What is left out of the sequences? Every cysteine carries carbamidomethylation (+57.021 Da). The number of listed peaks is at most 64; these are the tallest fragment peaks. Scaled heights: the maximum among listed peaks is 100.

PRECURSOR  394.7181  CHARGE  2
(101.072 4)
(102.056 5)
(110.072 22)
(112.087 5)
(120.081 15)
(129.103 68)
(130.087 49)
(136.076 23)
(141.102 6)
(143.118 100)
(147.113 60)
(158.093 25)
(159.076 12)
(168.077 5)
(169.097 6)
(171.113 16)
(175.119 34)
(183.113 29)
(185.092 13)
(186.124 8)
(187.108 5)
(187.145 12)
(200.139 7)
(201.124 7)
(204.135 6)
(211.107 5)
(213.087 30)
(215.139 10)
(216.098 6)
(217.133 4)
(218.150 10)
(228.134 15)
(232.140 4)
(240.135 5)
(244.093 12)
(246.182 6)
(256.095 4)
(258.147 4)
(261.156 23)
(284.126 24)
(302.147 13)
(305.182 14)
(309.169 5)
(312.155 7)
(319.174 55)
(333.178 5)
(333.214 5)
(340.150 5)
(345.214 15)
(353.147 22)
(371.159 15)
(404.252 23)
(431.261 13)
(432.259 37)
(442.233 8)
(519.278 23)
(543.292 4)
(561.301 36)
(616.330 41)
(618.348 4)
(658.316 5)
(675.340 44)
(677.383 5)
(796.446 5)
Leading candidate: LNEISGR
Reliability: 0.85
Also possible: INEISGR, 0.10
Modified residues: none
Monoisotopic mass: 787.4188 Da
Error: +3.6 ppm
Share of listed intensity explained: 28%
Precursor neutral mass: 787.422 Da
Fragment annotation, taking the likeliest candidate: Imm-E at 102.056, Imm-R-17 at 112.087, y1-17 at 158.093, y1 at 175.119, a2 at 200.139, b2-17 at 211.107, b2 at 228.134, y2 at 232.140, internal-ISG-18 at 240.135, internal-ISG at 258.147, y3-17 at 302.147, y3 at 319.174, b3-17 at 340.150, y4 at 432.259, y5-18 at 543.292, y5 at 561.301, y6-17 at 658.316, y6 at 675.340

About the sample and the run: Enzyme: trypsin. Which instrument? Q Exactive.